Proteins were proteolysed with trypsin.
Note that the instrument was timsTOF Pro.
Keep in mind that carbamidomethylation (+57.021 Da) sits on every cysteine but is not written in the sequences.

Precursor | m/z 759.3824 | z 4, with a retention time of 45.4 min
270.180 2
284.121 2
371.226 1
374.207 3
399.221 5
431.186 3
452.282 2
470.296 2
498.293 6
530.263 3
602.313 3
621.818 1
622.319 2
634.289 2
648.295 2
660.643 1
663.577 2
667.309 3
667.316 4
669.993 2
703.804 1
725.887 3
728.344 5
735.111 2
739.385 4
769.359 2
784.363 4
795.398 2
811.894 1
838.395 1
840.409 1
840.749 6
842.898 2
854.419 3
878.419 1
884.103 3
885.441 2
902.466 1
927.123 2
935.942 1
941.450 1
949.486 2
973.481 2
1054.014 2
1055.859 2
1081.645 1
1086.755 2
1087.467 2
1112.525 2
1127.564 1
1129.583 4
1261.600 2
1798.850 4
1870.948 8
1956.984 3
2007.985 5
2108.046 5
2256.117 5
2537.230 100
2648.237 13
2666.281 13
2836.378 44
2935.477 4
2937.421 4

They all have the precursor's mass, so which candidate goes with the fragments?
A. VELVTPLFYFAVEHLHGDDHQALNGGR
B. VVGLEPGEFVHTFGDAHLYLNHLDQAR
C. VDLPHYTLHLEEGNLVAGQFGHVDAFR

Answer: B
Tally of matched b and y ions: 2 for A, 16 for B and 1 for C.

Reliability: 99%
Annotation: int. VGL at 270.180, int. VGLE at 399.221, a5 at 470.296, b5 at 498.293, int. PGEFV at 530.263, y17³⁺ at 669.993, y12²⁺ at 725.887, y6 at 739.385, y14²⁺ at 811.894, y15²⁺ at 885.441, y24³⁺ at 927.123, y8-NH3 at 949.486, y18²⁺ at 1054.014, y19²⁺ at 1127.564, y9 at 1129.583, y16 at 1870.948, y17 at 2007.985, y22 at 2537.230, y23-H2O at 2648.237, y23 at 2666.281, y25 at 2836.378, y26 at 2935.477